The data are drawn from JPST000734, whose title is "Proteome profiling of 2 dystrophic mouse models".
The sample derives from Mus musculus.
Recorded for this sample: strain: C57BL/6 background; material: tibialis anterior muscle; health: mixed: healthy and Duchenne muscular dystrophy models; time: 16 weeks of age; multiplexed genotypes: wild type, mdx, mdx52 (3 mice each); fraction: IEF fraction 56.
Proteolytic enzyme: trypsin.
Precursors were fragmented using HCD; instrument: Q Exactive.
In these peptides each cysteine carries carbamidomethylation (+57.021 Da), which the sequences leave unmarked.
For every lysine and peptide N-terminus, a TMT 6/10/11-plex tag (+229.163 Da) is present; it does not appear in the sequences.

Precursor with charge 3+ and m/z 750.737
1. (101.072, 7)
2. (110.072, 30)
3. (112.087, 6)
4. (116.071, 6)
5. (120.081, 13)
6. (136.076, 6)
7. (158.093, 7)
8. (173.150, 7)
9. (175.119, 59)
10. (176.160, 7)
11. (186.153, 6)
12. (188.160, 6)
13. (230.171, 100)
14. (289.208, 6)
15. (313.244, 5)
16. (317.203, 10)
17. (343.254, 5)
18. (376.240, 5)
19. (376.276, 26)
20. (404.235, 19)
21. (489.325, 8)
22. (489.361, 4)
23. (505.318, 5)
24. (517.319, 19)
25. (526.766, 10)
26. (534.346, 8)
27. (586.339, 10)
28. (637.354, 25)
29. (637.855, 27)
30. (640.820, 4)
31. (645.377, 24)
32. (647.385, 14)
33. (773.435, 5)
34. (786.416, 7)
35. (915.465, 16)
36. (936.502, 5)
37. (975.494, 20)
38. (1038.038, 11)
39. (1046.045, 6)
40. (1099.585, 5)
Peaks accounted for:
m/z 175.119: y1 +R
m/z 317.203: b1 +S
m/z 404.235: b2 +S
m/z 517.319: b3 +L
m/z 645.377: b4 +Q
m/z 773.435: b5 +Q
m/z 936.502: b6 +Y
m/z 158.093: y1-NH3
m/z 289.208: a1
m/z 376.240: a2
m/z 489.325: a3
m/z 101.072: Q immonium
m/z 112.087: R-NH3 immonium
m/z 120.081: F immonium
m/z 136.076: Y immonium
m/z 230.171: whole tag
ID: SSLQQYDFEYKLDR (moderate, 75%)
Observed mass: 2249.189 Da